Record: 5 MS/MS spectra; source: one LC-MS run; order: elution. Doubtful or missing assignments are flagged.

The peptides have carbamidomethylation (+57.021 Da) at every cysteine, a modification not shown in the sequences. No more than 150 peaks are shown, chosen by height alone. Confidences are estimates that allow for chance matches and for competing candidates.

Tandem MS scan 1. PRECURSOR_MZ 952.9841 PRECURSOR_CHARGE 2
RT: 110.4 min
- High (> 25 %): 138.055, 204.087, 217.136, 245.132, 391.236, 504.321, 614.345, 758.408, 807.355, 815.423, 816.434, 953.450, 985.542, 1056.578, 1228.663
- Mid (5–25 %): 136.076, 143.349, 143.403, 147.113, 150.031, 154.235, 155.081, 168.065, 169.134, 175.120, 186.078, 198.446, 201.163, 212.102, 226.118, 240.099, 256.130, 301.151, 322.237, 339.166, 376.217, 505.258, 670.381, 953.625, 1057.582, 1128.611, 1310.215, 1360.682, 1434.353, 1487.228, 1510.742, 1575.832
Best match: LMATQMTAAGLGPGVEQTK with an M+1 precursor, likely, 80%; LMATQ[+0.9840]MTAAGLGPGVEQTK, long shot, 5%
Labelled peaks for the first candidate: y1 = 147.113; int GPG = 212.102; a2 = 217.136; b2 = 245.132; int ATQ = 301.151; y3 = 376.217; y4 = 505.258; y7 = 758.408; y8 = 815.423; y10 = 985.542; y11 = 1056.578; y11 isotope = 1057.582; y13 = 1228.663; b16-18 = 1510.742

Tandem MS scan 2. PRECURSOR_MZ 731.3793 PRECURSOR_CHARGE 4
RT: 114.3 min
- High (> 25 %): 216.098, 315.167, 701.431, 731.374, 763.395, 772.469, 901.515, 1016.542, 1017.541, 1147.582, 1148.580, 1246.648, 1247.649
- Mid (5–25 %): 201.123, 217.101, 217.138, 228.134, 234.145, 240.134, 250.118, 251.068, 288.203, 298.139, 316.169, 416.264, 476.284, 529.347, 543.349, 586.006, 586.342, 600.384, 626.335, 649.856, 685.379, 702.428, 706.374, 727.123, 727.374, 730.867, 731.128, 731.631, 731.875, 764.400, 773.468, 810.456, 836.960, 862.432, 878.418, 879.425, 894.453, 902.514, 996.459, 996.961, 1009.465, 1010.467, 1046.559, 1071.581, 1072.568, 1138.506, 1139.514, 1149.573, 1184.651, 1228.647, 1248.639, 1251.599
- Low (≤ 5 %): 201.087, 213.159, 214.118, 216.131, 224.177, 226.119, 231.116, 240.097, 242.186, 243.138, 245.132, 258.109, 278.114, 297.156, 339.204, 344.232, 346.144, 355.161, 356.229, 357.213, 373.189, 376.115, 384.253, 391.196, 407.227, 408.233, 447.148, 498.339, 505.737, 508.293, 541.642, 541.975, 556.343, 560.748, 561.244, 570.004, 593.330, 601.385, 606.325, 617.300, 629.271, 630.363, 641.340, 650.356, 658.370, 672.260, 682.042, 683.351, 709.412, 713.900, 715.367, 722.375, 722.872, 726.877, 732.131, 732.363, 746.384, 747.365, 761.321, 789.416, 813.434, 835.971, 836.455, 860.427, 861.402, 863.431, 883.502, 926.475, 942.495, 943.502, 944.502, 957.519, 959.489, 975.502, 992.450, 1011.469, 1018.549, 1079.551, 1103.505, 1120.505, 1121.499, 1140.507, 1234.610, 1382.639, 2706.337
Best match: KLNVTEQEKIDKLMIEMDGTENKSK with an M+1 precursor, very likely, 90%
Modified residues: none
Monoisotopic mass: 2920.4886 Da
Order not fixed by the main ion series: K1-L2, V4-T5, I10-D11, T20-E21, N22-K23, S24-K25
Labelled peaks: y2-18 = 216.131; b2-18 = 224.177; y2 = 234.145; b2 = 242.186; int NVT-18 = 297.156; int NVT = 315.167; int NVT isotope = 316.169; b3-17 = 339.204; y3-18 = 344.232; b3 = 356.229; int KID = 357.213; y7-18(2+) = 373.189; int EMD = 376.115; b7(2+) = 407.227; y4 = 476.284; b5 = 556.343; y10-18(2+) = 560.748; y10-17(2+) = 561.244; y11-18(2+) = 617.300; b11-17(2+) = 641.340; b11(2+) = 649.856; b11(2+) isotope = 650.356; b17(3+) = 682.042; b6 = 685.379; y6 = 706.374; b12(2+) = 713.900; precursor-17(4+) = 726.877; precursor-17(4+) isotope = 727.123; precursor-17(4+) 2nd isotope = 727.374; precursor(4+) = 731.128; precursor(4+) isotope = 731.374; precursor(4+) 2nd isotope = 731.631; y19(3+) = 746.384; y7 = 763.395; y7 isotope = 764.400; b7 = 813.434; b14(2+) = 835.971; y8-18 = 860.427; y8-17 = 861.402; y8 = 878.418; y8 isotope = 879.425; b15-18(2+) = 883.502; y16(2+) = 926.475; b8 = 942.495; b8 isotope = 943.502; b8 2nd isotope = 944.502; y9-17 = 992.450; y9 = 1009.465; y9 isotope = 1010.467; y9 2nd isotope = 1011.469; y10-18 = 1120.505; y10-17 = 1121.499; y10 = 1138.506; y10 isotope = 1139.514; y10 2nd isotope = 1140.507; y11 = 1251.599; y12 = 1382.639

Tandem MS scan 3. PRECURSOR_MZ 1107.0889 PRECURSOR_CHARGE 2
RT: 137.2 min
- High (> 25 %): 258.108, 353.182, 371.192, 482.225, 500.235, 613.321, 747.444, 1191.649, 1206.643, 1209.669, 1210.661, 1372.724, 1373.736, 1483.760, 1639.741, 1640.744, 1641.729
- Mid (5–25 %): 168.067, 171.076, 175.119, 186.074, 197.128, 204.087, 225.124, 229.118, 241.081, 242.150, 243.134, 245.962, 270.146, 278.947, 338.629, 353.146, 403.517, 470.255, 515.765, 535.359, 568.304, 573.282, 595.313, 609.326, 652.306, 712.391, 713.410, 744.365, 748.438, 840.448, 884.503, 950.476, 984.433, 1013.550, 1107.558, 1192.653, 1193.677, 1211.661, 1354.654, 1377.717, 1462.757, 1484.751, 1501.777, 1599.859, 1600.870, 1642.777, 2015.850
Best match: ELQELVQYPVEHPDKFLK with an M+1 precursor, very likely, 90%
Modified residues: none
Monoisotopic mass: 2211.1576 Da
Order not fixed by the main ion series: E1-L2, P9-V10, P13-D14, K15-K18
Labelled peaks: int PV = 197.128; b2-18 = 225.124; int VE = 229.118; int LQ = 242.150; b2 = 243.134; int QE = 258.108; b3-18 = 353.182; b3 = 371.192; b4-18 = 482.225; b4 = 500.235; y4 = 535.359; b5-18 = 595.313; b5 = 613.321; b6 = 712.391; y6 = 747.444; b7 = 840.448; y7 = 884.503; y8 = 1013.550; y10-18 = 1191.649; y10-18 isotope = 1192.653; y10 = 1209.669; y11 = 1372.724; y11 isotope = 1373.736; y12-17 = 1483.760; y12-17 isotope = 1484.751; y13 = 1599.859; y13 isotope = 1600.870

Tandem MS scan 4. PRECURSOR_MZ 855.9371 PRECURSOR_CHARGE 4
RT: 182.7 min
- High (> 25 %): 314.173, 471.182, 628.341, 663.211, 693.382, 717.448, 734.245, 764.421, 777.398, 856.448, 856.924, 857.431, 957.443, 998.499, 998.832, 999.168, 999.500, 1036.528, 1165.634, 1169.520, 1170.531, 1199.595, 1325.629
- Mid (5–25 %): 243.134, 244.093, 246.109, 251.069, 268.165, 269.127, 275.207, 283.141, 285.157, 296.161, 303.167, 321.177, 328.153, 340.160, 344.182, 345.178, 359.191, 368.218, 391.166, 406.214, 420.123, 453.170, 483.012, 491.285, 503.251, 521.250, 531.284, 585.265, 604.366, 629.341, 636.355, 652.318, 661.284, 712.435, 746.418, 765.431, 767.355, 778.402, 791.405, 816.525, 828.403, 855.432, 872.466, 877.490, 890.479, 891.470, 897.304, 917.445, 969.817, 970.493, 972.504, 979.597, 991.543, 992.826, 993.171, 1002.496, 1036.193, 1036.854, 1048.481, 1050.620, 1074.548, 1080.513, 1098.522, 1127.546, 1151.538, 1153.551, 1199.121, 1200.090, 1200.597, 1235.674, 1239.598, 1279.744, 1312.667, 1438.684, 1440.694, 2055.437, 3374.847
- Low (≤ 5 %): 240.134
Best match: EALLSSAVDHGSDEVKFRQDLMNIAGTTLSSK with an M+1 precursor, very likely, 90%
Modified residues: none
Monoisotopic mass: 3418.7038 Da
Order not fixed by the main ion series: E1-L3, S5-H10, G11-K16, F17-D20, L21-M22, T27-L29, S30-K32
Labelled peaks: int SSA = 246.109; b3-18 = 296.161; y3-18 = 303.167; b3 = 314.173; y3 = 321.177; int SSAV = 345.178; b10-18(2+) = 503.251; y6 = 636.355; y7 = 693.382; y8-18 = 746.418; y8 = 764.421; y8 isotope = 765.431; y29(4+) = 777.398; y9 = 877.490; y16(2+) = 891.470; y10 = 991.543; y28(3+) = 998.499; y28(3+) isotope = 998.832; y28(3+) 2nd isotope = 999.168; y28(3+) 3rd isotope = 999.500; y29(3+) = 1036.193; y29(3+) isotope = 1036.528; y29(3+) 2nd isotope = 1036.854; y22(2+) = 1199.121; y12 = 1235.674

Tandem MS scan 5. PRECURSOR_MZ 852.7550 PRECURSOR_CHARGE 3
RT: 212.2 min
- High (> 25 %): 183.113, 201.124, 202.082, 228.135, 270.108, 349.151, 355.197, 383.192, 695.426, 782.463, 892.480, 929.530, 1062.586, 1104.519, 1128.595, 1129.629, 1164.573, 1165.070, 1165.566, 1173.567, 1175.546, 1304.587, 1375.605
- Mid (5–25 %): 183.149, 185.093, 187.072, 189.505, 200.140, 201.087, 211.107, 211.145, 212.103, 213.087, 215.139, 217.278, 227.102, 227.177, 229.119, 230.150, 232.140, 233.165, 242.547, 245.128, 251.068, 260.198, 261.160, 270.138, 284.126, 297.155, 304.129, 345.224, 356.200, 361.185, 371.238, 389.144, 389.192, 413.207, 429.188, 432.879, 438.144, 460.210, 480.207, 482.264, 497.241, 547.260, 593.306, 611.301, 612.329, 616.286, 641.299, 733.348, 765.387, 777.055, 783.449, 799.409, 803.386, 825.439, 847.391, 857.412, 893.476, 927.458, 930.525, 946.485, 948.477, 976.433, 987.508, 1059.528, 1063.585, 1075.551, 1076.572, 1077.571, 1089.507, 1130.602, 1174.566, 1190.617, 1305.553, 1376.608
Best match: LNPGDIVELTKAEAEQNWWEGR with an M+1 precursor, toss-up, 60%; LN[+0.9840]PGDIVELTKAEAEQNWWEGR, long shot, 30%
Labelled peaks for the first candidate: a2 = 200.140; b2-17 = 211.107; b2 = 228.135; y2 = 232.140; y3 = 361.185; b5-17 = 480.207; b5 = 497.241; y4 = 547.260; b6-17 = 593.306; y5 = 733.348; y6 = 847.391; y20(2+) = 1164.573; y20(2+) isotope = 1165.070; y20(2+) 2nd isotope = 1165.566; y9 = 1175.546; y10 = 1304.587; y11 = 1375.605; y11 isotope = 1376.608

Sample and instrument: Species of origin: Homo sapiens. Conditions of this sample: material: colon mucosa biopsy; clinical group: rheumatoid arthritis, gastrointestinal healthy; method: label-free LC-MS/MS, Q Exactive Plus, positive DDA. For digestion, trypsin was used. Peptide fragmentation: HCD.